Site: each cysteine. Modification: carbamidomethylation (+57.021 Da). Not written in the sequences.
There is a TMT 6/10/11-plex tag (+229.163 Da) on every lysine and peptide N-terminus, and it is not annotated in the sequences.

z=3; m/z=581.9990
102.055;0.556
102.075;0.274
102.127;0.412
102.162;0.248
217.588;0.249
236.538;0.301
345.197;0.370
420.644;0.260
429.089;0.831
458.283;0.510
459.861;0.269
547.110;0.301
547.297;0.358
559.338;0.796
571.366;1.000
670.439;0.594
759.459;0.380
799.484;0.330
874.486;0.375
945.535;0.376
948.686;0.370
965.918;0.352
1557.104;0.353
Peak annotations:
* 559.34 = y4
* 759.46 = y6 +SL
* 874.49 = y7 +D
* 945.54 = y8 +A
* 345.20 = b1 +D
* 458.28 = b2 +I
* 571.37 = b3 +L
* 670.44 = b4 +V
* 799.48 = b5 +E
* 102.06 = immonium E
Peptide call: DILVEADSLWVVR, probability 99%
Modifications: only the fixed ones | Formula: C77[13C]4H131N18[15N]O23 | Error: -1.0 ppm | Intensity explained: 54% | Bonds covered: 8 of 12 | Protein match: non-specific serine/threonine protein kinase (Stk38, A0A8I6GKQ3) | Position in protein: 273-285 | Species: Rattus norvegicus | Order taken from the database: S8-L9, W10-R13

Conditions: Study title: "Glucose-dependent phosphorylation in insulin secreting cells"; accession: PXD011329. The origin of the sample is Rattus norvegicus. Sample details: strain: INS-1E; material: cell lysate; medium: Krebs-Ringer bicarbonate HEPES buffer; multiplexed conditions: high glucose 16.7 mM and low glucose 2.5 mM at 5, 30 and 60 min. Proteins were proteolysed with trypsin. The peptides were measured on LTQ Orbitrap Elite.